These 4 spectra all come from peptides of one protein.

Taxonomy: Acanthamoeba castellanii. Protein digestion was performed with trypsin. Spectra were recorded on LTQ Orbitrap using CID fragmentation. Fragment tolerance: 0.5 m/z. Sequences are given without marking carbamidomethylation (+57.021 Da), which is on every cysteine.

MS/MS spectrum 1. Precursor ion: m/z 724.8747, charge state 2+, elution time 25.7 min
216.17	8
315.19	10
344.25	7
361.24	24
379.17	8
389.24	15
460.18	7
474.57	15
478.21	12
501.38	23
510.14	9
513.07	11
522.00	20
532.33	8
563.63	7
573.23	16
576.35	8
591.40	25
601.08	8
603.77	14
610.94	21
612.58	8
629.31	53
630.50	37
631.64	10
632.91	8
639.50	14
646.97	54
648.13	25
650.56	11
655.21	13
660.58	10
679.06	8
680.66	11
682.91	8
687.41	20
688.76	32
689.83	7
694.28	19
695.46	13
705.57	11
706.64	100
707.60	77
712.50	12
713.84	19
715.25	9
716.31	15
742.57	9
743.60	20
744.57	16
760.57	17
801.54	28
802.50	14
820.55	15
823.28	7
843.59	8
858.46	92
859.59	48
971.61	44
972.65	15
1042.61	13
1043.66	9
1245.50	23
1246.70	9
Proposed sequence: GVSYAIGGDKPAEGK (confidence 0.99)
Matched peaks:
* 216.17 = a3
* 379.17 = a4
* 389.24 = b4-H2O
* 460.18 = b5-H2O
* 478.21 = b5
* 501.38 = y5
* 522.00 = y11++
* 591.40 = b6
* 629.31 = y6
* 646.97 = y13++
* 687.41 = b8-H2O
* 705.57 = b8
* 801.54 = y8
* 820.55 = b9
* 858.46 = y9
* 859.59 = y9 M+1
* 971.61 = y10
* 972.65 = y10 M+1
* 1042.61 = y11
* 1043.66 = y11 M+1

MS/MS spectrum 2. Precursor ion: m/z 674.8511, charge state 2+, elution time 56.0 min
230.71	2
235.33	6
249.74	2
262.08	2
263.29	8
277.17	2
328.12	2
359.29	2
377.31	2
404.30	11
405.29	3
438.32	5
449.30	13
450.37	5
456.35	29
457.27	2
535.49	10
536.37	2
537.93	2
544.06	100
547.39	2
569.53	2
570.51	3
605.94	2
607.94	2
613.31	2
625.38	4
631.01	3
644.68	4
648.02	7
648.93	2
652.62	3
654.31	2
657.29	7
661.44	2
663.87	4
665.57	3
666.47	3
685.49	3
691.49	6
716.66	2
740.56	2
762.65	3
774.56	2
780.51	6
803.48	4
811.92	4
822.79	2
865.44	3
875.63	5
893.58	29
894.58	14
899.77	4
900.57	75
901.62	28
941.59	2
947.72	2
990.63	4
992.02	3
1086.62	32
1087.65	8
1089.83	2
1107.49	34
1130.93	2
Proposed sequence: VYWPSFLPPDK (confidence 0.99)
Matched peaks:
* 235.33 = a2
* 263.29 = b2
* 359.29 = y3
* 438.32 = y4-H2O
* 449.30 = b3
* 450.37 = b3 M+1
* 456.35 = y4
* 457.27 = y4 M+1
* 544.06 = y9++
* 569.53 = y5
* 625.38 = y10++
* 780.51 = b6
* 803.48 = y7
* 875.63 = b7-H2O
* 893.58 = b7
* 894.58 = b7 M+1
* 900.57 = y8
* 901.62 = y8 M+1
* 990.63 = b8
* 1086.62 = y9
* 1087.65 = b9

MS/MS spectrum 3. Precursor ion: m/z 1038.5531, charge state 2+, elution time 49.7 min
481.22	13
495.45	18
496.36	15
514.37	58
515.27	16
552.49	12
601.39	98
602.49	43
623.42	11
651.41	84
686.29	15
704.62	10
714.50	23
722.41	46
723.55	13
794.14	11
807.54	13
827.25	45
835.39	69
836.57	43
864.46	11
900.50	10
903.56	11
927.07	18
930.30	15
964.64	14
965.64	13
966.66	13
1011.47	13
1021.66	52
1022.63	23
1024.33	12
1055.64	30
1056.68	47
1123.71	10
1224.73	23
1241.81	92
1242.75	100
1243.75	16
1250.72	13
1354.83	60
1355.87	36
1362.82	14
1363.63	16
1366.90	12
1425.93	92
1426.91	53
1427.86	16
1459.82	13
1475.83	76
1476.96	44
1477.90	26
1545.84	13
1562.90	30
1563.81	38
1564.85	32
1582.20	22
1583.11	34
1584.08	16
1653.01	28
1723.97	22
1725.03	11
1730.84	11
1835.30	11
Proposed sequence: SHQAAGVALWNNLISPAQAK (confidence 0.99)
Matched peaks:
* 495.45 = b5
* 514.37 = y5
* 515.27 = y5 M+1
* 601.39 = y6
* 602.49 = y6 M+1
* 623.42 = a7
* 651.41 = b7
* 704.62 = y13-H2O++ or b8-H2O
* 714.50 = y7
* 722.41 = b8
* 723.55 = b8 M+1
* 807.54 = a9
* 827.25 = y16++
* 835.39 = b9
* 836.57 = b9 M+1
* 930.30 = b18++
* 1021.66 = b10
* 1022.63 = b10 M+1
* 1055.64 = y10
* 1224.73 = y11-NH3
* 1241.81 = y11
* 1354.83 = y12
* 1355.87 = y12 M+1
* 1362.82 = b13
* 1425.93 = y13
* 1426.91 = y13 M+1
* 1475.83 = b14
* 1476.96 = b14 M+1
* 1545.84 = b15-NH3
* 1562.90 = b15
* 1653.01 = y16
* 1723.97 = y17
* 1725.03 = y17 M+1
* 1730.84 = b17

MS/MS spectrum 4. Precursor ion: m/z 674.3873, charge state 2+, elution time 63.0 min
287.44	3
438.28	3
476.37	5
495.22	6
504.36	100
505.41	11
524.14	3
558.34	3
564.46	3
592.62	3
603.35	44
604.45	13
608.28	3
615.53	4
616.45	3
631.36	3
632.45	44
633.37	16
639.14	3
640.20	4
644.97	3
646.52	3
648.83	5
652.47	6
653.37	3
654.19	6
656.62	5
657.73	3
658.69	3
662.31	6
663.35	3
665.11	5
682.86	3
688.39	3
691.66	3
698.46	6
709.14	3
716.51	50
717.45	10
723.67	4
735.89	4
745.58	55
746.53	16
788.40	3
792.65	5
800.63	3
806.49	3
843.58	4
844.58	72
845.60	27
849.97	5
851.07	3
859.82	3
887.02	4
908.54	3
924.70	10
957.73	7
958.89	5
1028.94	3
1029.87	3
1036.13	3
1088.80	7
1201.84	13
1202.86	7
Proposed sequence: GDFALVLQPFLK (confidence 0.99)
Matched peaks:
* 476.37 = a5
* 504.36 = b5 or y4
* 603.35 = b6
* 604.45 = b6 M+1
* 615.53 = y5-NH3
* 632.45 = y5
* 633.37 = y5 M+1
* 698.46 = b7-H2O
* 716.51 = b7
* 717.45 = b7 M+1
* 745.58 = y6
* 746.53 = y6 M+1
* 844.58 = y7 or b8
* 924.70 = b9-NH3
* 957.73 = y8
* 958.89 = y8 M+1
* 1088.80 = b10
* 1201.84 = b11
* 1202.86 = b11 M+1

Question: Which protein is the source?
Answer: Phospholipase (ACA1_280270, L8H655).

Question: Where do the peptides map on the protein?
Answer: VYWPSFLPPDK (88-98), GVSYAIGGDKPAEGK (152-166), GDFALVLQPFLK (356-367), SHQAAGVALWNNLISPAQAK (395-414).

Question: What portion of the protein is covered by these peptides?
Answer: The sequence coverage is 58 of 437 residues, equal to 13%.